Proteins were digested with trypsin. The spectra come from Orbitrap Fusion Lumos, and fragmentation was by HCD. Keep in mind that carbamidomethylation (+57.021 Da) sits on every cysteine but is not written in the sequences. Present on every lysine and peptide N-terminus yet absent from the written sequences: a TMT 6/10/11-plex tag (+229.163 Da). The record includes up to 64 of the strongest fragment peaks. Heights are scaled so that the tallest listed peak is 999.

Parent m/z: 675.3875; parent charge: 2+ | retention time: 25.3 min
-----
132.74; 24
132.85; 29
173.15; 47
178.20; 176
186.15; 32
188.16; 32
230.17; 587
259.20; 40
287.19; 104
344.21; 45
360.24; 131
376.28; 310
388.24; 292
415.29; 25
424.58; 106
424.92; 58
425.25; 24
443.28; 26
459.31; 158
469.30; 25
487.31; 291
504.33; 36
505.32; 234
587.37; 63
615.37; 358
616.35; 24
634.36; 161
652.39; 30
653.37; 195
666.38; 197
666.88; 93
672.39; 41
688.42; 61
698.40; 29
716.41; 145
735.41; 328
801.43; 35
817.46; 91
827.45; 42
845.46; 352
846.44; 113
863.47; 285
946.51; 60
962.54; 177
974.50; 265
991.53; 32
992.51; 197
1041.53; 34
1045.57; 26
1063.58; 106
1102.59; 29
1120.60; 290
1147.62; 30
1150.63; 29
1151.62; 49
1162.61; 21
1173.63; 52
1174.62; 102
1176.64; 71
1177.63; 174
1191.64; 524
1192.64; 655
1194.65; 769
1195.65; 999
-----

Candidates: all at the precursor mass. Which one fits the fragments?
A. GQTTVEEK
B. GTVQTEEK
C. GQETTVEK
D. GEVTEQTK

(B)
b and y ions matched to peaks: 8 for A, 14 for B, 6 for C and 5 for D.

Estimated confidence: firm
Peak annotations: 230.17 -> tag ion; 615.37 -> b4; 845.46 -> b6; 735.41 -> y4; 376.28 -> y1; 388.24 -> b2; 487.31 -> b3; 863.47 -> y5; 974.50 -> b7; 505.32 -> y2; 666.38 -> precursor-H2O(2+); 962.54 -> y6; 634.36 -> y3; 459.31 -> a3; 716.41 -> b5; 360.24 -> a2; 846.44 -> y5-NH3; 1063.58 -> y7; 287.19 -> b1; 666.88 -> precursor-NH3(2+); 817.46 -> a6; 587.37 -> a4; 688.42 -> a5; 946.51 -> a7; 827.45 -> b6-H2O; 259.20 -> a1; 698.40 -> b5-H2O; 1045.57 -> y7-H2O; 469.30 -> b3-H2O; 616.35 -> y3-H2O